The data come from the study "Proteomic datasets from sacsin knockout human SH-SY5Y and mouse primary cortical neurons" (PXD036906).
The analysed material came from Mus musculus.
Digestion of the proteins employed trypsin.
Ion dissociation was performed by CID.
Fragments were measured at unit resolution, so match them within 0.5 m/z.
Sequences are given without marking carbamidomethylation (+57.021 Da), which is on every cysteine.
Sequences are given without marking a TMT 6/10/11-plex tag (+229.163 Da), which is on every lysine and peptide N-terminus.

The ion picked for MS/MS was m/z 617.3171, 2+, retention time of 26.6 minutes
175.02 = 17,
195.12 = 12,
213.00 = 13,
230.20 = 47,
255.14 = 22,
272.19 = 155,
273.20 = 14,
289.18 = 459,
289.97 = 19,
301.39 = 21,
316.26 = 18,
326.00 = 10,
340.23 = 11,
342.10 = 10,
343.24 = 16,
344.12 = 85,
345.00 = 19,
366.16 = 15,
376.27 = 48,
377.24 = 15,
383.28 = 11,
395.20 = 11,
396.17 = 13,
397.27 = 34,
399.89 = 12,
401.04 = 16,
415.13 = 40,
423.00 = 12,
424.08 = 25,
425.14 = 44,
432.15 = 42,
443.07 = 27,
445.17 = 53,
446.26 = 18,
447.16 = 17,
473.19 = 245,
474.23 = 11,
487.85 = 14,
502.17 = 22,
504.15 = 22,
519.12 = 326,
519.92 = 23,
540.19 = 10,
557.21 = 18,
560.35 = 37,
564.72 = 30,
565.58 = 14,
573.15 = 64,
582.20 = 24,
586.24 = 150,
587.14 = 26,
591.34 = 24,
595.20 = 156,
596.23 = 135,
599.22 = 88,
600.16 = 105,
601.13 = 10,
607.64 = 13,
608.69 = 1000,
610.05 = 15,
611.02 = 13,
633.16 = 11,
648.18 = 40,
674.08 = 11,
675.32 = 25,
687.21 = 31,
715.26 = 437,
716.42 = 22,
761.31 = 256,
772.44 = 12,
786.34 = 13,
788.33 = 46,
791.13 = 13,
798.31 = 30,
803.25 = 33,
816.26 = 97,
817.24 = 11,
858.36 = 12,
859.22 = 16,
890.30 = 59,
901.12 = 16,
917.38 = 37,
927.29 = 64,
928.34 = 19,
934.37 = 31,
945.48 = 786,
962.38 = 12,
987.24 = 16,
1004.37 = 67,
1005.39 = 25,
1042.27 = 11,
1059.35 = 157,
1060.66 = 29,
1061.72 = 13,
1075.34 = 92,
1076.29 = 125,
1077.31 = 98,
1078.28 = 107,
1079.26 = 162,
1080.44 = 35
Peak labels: 289.18 = y2 +NR | 519.12 = y4 +TE | 648.18 = y5 +E | 761.31 = y6 +L | 890.30 = y7 +E | 344.12 = b1 +N | 473.19 = b2 +E | 586.24 = b3 +L | 715.26 = b4 +E | 816.26 = b5 +T | 945.48 = b6 +E | 1059.35 = b7 +N | 502.17 = y4-NH3 | 798.31 = b5-H2O | 927.29 = b6-H2O | 445.17 = a2 | 788.33 = a5 | 917.38 = a6 | 608.69 = parent-H2O++ | 474.23 = b2 M+1 | 587.14 = b3 M+1 | 716.42 = b4 M+1 | 817.24 = b5 M+1
Proposed peptide: NELETENR
Confidence: near certain, 99%
PTMs: only the fixed ones; Backbone bonds with an ion: 7 of 7; Protein match: Protein Hook homolog 3 (Hook3, Q8BUK6); Taxon: Mus musculus; Measured neutral mass: 1232.620 Da; Order not fixed by the main ion series: none